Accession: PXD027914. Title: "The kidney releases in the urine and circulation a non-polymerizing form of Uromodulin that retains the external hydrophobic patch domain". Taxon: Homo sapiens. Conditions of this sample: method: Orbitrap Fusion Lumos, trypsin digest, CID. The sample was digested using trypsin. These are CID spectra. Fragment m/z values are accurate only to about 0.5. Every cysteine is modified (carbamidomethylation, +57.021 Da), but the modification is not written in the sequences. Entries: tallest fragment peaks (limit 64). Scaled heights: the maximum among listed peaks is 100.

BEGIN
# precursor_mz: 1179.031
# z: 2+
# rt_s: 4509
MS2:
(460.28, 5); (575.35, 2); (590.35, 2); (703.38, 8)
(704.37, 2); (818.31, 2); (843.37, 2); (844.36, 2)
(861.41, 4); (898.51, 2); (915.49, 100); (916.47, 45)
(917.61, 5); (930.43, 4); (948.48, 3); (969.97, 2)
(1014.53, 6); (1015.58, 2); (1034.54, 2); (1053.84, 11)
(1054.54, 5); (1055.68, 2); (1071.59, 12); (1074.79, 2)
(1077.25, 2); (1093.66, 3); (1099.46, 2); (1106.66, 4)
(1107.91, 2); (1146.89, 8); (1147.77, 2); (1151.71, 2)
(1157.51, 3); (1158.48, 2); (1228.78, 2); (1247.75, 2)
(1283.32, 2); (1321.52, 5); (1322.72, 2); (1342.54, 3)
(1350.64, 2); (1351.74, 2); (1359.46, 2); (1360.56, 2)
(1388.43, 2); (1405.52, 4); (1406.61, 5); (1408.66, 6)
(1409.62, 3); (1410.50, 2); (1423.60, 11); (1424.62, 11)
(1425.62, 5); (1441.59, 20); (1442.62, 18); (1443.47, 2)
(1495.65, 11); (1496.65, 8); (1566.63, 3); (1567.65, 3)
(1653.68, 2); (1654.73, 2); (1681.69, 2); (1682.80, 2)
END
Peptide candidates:
1. GLTFQQN[Deamidated]ASSM[Oxidation]CVPDQDTAIR picked at isotope +1 [85%]
Modifications: deamidation on N7 and oxidation on M11; Calculated monoisotopic mass: 2355.0471 Da; Explained intensity: 76%; Residues whose order the peaks leave open: G1-L2, T3-N7, M11-C12, T18-R21
Assignments:
y_4	460.28
y_5	575.35
y_6	703.38
y_7	818.31
y_8	915.49
y_9	1014.53
y_11	1321.52
y_12	1408.66
y_13	1495.65
y_14	1566.63
y_19 2+	1093.66
b_8	861.41
b_9	948.48
b_12	1342.54
b_13	1441.59
b_15	1653.68
y_10-NH3	1157.51
b_8-H2O	843.37
b_9-H2O	930.43
b_13-H2O	1423.60
b_13-NH3	1424.62
y_6 iso1	704.37
y_8 iso1	916.47
y_9 iso1	1015.58
y_10-NH3 iso1	1158.48
y_11 iso1	1322.72
y_12 iso1	1409.62
b_13-NH3 iso1	1425.62
b_13 iso1	1442.62
y_13 iso1	1496.65
y_14 iso1	1567.65
b_15 iso1	1654.73